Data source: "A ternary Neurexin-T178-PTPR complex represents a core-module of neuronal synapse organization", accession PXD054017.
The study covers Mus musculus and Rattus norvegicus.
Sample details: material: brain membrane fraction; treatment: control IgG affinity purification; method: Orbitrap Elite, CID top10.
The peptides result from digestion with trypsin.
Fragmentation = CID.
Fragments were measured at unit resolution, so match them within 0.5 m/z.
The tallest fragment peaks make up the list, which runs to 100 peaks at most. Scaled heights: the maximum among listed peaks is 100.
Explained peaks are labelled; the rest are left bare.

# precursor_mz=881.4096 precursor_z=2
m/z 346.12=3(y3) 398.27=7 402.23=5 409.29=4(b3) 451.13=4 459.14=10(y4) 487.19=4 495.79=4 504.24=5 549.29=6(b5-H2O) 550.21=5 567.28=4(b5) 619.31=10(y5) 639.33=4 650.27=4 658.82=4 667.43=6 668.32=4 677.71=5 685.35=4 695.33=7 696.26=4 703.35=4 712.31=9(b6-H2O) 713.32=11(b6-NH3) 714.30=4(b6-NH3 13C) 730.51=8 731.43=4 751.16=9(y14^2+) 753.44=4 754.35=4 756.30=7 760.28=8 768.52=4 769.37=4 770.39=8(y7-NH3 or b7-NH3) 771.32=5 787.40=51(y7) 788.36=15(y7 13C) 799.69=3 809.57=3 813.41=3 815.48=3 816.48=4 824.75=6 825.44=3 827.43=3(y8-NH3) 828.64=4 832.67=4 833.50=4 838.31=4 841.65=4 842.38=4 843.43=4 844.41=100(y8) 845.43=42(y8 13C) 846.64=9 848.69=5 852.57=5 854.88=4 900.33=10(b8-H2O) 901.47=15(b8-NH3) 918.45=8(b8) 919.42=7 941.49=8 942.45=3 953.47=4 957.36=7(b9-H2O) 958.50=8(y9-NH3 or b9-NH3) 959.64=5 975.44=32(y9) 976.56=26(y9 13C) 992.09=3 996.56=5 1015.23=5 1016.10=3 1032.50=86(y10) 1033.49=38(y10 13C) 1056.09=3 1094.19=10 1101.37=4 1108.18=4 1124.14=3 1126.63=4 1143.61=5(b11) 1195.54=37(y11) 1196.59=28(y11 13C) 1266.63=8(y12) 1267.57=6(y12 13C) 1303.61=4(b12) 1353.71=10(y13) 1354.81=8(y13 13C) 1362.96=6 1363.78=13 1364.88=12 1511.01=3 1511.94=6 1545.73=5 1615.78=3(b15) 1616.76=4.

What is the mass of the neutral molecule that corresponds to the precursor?
That works out to 1760.805 Da: (m/z − 1.00728) × 2.

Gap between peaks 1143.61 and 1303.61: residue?
Subtraction gives 160.00, which matches the residue mass of cysteine (C) with carbamidomethylation (160.03).

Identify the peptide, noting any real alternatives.
FNFSAYGMGPAC(cam)LQAK, probability 99%

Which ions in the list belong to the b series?
b3, b5, b8, b11, b12 and b15.